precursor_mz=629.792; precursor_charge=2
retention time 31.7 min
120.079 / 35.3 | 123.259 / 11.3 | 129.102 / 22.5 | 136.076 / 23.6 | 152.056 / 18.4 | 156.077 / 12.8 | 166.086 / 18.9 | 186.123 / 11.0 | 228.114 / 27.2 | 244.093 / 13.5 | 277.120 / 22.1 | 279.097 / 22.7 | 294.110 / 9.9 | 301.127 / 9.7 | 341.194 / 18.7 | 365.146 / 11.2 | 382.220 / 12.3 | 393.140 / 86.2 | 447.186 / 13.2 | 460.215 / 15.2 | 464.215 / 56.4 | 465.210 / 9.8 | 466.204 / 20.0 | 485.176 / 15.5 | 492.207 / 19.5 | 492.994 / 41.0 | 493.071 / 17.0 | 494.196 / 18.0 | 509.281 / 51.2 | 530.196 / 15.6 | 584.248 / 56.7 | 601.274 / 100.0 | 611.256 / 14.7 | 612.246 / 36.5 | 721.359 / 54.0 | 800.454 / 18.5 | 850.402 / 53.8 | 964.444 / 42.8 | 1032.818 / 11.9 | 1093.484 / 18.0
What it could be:
1. SPRPAPDENEF (0.99)
Modifications: none
Share of listed intensity explained: 29%
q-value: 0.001
Source protein: TNF receptor-associated factor 1 (TRAF1, Q13077)
Location: 8-18
Organism: Homo sapiens
Order not fixed by the main ion series: S1-R3, P4-A5, P6-D7
Identified fragments: y1 166.086, b3 341.194, b5 509.281, b7 721.359, b8 850.402, b9 964.444, b10 1093.484, y2-H2O 277.120, immonium F 120.079

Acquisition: The sample originates from Homo sapiens. Conditions of this sample: strain: C1R.B*35:01; material: B-lymphoblastoid cells; genotype: transfected with HLA-B*35:01; treatment: uninfected; extract: HLA class I peptides immunopurified with W6/32 antibody; fraction: pool 1. Take into account that no protease digestion was applied to these peptides. The instrument in this experiment was Q Exactive.